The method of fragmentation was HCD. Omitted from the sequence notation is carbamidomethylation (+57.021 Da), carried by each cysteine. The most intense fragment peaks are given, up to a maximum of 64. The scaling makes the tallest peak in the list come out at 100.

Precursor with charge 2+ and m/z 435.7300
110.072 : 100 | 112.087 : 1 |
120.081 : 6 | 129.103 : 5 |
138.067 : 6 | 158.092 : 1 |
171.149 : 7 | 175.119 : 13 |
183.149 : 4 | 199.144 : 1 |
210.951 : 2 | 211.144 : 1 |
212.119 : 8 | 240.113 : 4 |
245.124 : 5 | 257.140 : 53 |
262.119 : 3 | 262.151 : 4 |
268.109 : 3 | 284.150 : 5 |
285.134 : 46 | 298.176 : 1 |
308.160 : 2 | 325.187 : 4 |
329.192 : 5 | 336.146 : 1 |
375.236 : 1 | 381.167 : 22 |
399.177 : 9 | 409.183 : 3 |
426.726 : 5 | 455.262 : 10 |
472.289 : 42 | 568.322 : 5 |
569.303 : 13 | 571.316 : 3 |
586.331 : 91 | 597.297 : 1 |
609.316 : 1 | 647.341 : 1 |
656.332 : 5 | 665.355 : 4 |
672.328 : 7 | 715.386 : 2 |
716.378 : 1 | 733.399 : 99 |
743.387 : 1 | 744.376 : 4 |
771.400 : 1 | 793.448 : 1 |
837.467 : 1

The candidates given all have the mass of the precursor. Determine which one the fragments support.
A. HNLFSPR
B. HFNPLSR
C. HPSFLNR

B

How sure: 90%
Matched peaks:
  110.072 Imm-H
  733.399 y6
  586.331 y5
  257.140 a2
  285.134 b2
  472.289 y4
  381.167 b3-H2O
  175.119 y1
  569.303 y5-NH3
  455.262 y4-NH3
  399.177 b3
  120.081 Imm-F
  245.124 y2-NH3
  568.322 y5-H2O
  426.726 p-H2O^2+
  183.149 int(PL-CO)
  325.187 int(NPL)
  262.151 y2
  262.119 int(FN)
  715.386 y6-H2O
  158.092 y1-NH3
  375.236 y3
  716.378 y6-NH3
  609.316 b5
  112.087 Imm-R-NH3
  211.144 int(PL)
  298.176 int(PLS)